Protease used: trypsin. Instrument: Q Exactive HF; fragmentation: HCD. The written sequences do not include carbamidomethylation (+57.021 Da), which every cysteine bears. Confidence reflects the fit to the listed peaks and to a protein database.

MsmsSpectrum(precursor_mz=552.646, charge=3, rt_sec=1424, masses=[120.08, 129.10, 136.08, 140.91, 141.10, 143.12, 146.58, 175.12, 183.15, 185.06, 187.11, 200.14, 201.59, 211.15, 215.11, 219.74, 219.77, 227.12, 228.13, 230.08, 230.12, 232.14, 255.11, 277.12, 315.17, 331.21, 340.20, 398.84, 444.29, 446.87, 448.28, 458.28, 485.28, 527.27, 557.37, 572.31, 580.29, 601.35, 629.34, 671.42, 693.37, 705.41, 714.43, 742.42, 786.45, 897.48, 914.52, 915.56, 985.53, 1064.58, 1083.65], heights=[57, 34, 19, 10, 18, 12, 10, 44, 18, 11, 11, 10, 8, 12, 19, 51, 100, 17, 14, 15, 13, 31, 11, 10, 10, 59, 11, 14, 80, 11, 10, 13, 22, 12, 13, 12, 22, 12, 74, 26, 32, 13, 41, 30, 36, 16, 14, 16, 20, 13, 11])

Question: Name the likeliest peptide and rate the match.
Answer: SRIQSGLQDNLLVGR (99%)

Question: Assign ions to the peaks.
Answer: 175.12 y1, 232.14 y2, 331.21 y3, 444.29 y4, 557.37 y5, 671.42 y6, 786.45 y7, 914.52 y8, 485.28 b4, 572.31 b5, 629.34 b6, 315.17 b6(2+), 742.42 b7, 215.11 y2-NH3, 897.48 y8-NH3, 227.12 b2-NH3, 340.20 b3-NH3, 714.43 a7, 200.14 int NL-CO, 228.13 int NL, 230.08 int DN

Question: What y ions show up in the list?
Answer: y1, y2, y3, y4, y5, y6, y7 and y8.

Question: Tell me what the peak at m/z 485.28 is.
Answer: The annotation at m/z 485.28 is b4, which stands for the first 4 residues (SRIQ), charge 1+.

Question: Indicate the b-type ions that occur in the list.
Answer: b4, b5, b6 and b7.

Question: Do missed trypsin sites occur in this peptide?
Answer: 1 altogether: after R2.